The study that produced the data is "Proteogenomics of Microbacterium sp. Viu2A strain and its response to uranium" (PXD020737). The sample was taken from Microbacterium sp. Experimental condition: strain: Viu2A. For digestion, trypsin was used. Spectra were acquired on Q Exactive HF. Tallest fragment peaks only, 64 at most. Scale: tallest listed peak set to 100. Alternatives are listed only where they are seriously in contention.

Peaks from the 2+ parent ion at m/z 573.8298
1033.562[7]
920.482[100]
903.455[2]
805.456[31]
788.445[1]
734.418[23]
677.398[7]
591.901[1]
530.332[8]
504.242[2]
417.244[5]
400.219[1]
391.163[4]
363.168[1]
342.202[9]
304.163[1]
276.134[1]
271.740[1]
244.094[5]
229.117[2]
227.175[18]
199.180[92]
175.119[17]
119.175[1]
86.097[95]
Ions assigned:
  175.12 y1
  304.16 y2
  417.24 y3
  530.33 y4
  677.40 y5
  734.42 y6
  805.46 y7
  920.48 y8
  1033.56 y9
  227.18 b2
  342.20 b3
  400.22 y3-NH3
  903.46 y8-NH3
  199.18 a2
  229.12 ID internal
  244.09 DAG internal
  276.13 AGF internal
  391.16 DAGF internal
  86.10 imm L/I
Top hit: LIDAGFILER, very strong
Formula: C53H87N13O15; Calculated mass: 1145.6445 Da; Intensity explained: 98%; Neutral mass: 1145.645 Da; Residues whose order the peaks leave open: none